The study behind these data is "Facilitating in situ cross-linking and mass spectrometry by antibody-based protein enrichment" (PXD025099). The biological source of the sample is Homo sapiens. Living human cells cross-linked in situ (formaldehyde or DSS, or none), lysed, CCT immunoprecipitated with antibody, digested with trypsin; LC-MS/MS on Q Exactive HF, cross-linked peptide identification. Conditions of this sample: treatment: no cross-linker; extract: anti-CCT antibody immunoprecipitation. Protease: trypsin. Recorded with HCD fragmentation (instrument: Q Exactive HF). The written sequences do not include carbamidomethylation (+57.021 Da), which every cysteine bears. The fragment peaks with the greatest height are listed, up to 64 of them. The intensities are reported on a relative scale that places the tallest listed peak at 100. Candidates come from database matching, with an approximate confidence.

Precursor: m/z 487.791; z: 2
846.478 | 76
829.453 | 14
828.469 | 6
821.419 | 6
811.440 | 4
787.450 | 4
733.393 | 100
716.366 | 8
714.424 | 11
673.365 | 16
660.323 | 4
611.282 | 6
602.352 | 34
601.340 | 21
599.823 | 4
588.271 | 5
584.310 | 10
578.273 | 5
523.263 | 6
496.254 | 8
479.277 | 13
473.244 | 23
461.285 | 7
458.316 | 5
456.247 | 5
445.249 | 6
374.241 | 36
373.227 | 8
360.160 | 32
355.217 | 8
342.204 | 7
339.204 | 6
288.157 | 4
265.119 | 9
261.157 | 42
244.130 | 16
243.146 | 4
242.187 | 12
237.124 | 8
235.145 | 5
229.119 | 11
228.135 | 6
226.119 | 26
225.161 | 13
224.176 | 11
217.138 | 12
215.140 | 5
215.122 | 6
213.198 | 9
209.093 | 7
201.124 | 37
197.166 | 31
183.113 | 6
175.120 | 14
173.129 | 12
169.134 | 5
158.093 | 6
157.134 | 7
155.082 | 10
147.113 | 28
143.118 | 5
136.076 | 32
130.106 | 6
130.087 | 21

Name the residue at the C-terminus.
Lysine, symbol K.

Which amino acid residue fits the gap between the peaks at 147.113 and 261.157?
The spacing of 114.044 matches asparagine (N), whose residue mass is 114.043.

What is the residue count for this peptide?
Length: 8 residues.

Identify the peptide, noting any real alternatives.
KLMLDLNK - 99%

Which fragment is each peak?
147.11 → y1
261.16 → y2
374.24 → y3
602.35 → y5
733.39 → y6
846.48 → y7
242.19 → b2
373.23 → b3
601.34 → b5
714.42 → b6
828.47 → b7
130.09 → y1-NH3
243.15 → y2-H2O
244.13 → y2-NH3
716.37 → y6-NH3
829.45 → y7-NH3
224.18 → b2-H2O
225.16 → b2-NH3
355.22 → b3-H2O
235.15 → b4-NH3^2
584.31 → b5-NH3
811.44 → b7-NH3
479.28 → parent-NH3^2
201.12 → internal LD-CO
228.14 → internal LN
229.12 → internal LD
342.20 → internal LDL
360.16 → internal MLD
456.25 → internal LDLN
473.24 → internal LMLD

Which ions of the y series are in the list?
y1, y2, y3, y5, y6 and y7.